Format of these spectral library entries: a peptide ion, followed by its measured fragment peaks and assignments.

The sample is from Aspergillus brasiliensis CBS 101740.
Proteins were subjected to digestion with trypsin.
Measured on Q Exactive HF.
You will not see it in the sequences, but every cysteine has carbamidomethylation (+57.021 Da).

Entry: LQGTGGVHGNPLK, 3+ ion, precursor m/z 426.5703
<peaks>
96.095 : 0.222
110.071 : 0.348 = imm. H
120.081 : 0.225
129.102 : 1.000 = y(1)-H2O
130.086 : 0.406 = y(1)-NH3
131.118 : 0.781
136.075 : 0.243
147.112 : 0.601 = y(1)
169.060 : 0.159
175.119 : 0.198
182.043 : 0.212
205.832 : 0.141
208.096 : 0.241
225.123 : 0.155 = b(2)-NH3
242.150 : 0.280 = b(2)
302.573 : 0.271
302.613 : 0.331
333.188 : 0.230 = y(6)++
357.250 : 0.155 = y(3)
395.683 : 0.151
439.745 : 0.198 = y(9)++
518.780 : 0.224 = y(11)++
522.249 : 0.148
528.310 : 0.337 = y(5)
574.296 : 0.276 = y(12)-NH3++
665.369 : 0.323 = y(6)
680.316 : 0.264
791.338 : 0.539
878.470 : 0.228 = y(9)
</peaks>
ID confidence: 0.99